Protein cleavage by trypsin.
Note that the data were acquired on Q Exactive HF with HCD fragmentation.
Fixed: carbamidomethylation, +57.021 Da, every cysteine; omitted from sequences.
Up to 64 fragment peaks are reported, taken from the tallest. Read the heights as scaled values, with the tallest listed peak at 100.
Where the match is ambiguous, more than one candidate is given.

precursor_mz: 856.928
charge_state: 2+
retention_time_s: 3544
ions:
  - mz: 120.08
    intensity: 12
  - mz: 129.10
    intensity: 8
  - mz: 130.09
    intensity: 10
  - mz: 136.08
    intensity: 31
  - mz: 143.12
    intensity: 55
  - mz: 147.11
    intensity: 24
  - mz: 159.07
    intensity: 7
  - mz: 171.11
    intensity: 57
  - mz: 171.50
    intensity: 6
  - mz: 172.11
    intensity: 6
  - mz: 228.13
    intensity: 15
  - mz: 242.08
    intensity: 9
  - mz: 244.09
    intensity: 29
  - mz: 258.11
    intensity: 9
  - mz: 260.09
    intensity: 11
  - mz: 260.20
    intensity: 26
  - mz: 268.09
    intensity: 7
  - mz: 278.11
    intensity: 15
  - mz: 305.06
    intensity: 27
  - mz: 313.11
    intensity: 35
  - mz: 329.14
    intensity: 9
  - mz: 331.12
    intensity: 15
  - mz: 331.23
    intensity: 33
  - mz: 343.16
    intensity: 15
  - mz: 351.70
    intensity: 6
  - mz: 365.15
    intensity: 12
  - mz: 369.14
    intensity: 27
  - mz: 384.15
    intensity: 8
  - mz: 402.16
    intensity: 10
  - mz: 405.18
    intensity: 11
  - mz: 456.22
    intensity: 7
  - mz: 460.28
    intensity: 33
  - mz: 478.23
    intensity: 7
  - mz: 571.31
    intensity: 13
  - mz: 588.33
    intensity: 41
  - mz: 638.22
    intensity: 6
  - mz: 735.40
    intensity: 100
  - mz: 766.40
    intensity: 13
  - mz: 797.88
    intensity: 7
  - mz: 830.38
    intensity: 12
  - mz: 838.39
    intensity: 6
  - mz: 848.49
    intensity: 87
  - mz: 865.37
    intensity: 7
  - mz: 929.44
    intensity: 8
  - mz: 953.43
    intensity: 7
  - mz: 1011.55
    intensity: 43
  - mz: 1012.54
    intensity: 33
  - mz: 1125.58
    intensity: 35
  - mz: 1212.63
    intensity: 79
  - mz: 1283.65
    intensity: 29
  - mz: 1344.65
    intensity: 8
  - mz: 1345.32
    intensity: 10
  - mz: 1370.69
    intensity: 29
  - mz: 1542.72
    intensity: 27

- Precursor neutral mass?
  1711.841 Da. Working: subtract the proton mass 1.00728 from the m/z, then multiply by 2.

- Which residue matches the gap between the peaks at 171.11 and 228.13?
  The gap equals 57.02 and corresponds to glycine (G), which has a residue mass of 57.02.

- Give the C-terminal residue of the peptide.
  It is lysine (K).

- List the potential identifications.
  - VAGDSASNYLFQEALK (confidence 0.99)

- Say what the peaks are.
  y6 at 735.40, y7 at 848.49, y10 at 1212.63, b2 at 171.11, a2 at 143.12, y8 at 1011.55, y5 at 588.33, y9 at 1125.58, y3 at 331.23, y4 at 460.28, Imm-Y at 136.08, y11 at 1283.65, internal AGD at 244.09, y12 at 1370.69, y14 at 1542.72, y2 at 260.20, y1 at 147.11, internal NY at 278.11, b3 at 228.13, b4 at 343.16, internal AGDS at 331.12, y5-NH3 at 571.31, Imm-F at 120.08, internal SNY at 365.15, internal GDS at 260.09, internal FQE at 405.18, y1-NH3 at 130.09, internal GDS-H2O at 242.08, internal QE at 258.11, internal QEA at 329.14, y1-H2O at 129.10, internal SA at 159.07, b9 at 865.37, internal SNYL at 478.23

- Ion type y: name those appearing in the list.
  y1, y2, y3, y4, y5, y6, y7, y8, y9, y10, y11, y12 and y14.